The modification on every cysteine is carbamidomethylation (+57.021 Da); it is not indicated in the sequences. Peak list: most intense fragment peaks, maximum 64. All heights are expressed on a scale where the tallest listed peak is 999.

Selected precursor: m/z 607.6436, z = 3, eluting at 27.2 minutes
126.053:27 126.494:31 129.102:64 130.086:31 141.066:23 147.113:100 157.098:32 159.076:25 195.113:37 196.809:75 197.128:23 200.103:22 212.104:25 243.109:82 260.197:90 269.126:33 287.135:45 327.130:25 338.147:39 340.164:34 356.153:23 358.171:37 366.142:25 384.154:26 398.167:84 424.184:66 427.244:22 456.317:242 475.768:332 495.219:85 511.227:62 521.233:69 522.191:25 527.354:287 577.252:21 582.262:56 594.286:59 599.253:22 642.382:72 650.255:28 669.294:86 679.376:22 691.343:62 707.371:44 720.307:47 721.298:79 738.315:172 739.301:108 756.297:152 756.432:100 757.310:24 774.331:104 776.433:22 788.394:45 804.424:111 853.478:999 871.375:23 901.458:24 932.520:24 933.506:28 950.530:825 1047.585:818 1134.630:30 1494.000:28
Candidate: GGQGTQASSPPPNDAPVIK (prob. 99%)
Modified residues: none; Backbone bonds with an ion: 10 of 18; Protein match: AMP-activated protein kinase glycogen-binding domain-containing protein (SMACR_07073, A0A8S8ZLW7); Protein positions: 1316-1334; Taxon: Sordaria macrospora; Measured neutral mass: 1819.909 Da; Residues whose order the peaks leave open: G1-Q3, G4-S9, P16-V17
Ion assignments:
126.053 27 ?
126.494 31 ?
129.102 64 y1-H2O
130.086 31 y1-NH3
141.066 23 internal GT-H2O
147.113 100 y1
157.098 32 ?
159.076 25 internal GT
195.113 37 internal PP
196.809 75 ?
197.128 23 internal PV
200.103 22 internal QA
212.104 25 internal PN
243.109 82 b3
260.197 90 y2
269.126 33 internal QGT-H2O
287.135 45 internal QGT
327.130 25 internal PND
338.147 39 ?
340.164 34 ?
356.153 23 ?
358.171 37 internal GTQA
366.142 25 ?
384.154 26 b5-NH3
398.167 84 internal PNDA
424.184 66 internal PPND
427.244 22 y8++
456.317 242 y4
475.768 332 y9++
495.219 85 internal PPNDA
511.227 62 b6-H2O
521.233 69 internal PPPND
522.191 25 ?
527.354 287 y5
577.252 21 ?
582.262 56 b7-H2O
594.286 59 internal PNDAPV
599.253 22 ?
642.382 72 y6
650.255 28 ?
669.294 86 b8-H2O
679.376 22 ?
691.343 62 ?
707.371 44 ?
720.307 47 ?
721.298 79 ?
738.315 172 ?
739.301 108 ?
756.297 152 ?
756.432 100 y7
757.310 24 b9-NH3
774.331 104 b9
776.433 22 ?
788.394 45 ?
804.424 111 ?
853.478 999 y8
871.375 23 ?
901.458 24 ?
932.520 24 y9-H2O
933.506 28 y9-NH3
950.530 825 y9
1047.585 818 y10
1134.630 30 ?
1494.000 28 ?

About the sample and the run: Organism: Sordaria macrospora. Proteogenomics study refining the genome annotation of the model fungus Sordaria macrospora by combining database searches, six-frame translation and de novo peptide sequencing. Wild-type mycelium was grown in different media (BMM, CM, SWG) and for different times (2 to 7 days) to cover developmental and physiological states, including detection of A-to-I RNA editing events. The sample: strain: R19027 (wild type); genotype: wild type; genome: PRJNA391581; material: mycelium; time: 7 days; medium: BMM liquid medium; method: trypsin digestion, pH 8. Peptides were generated by digestion with trypsin.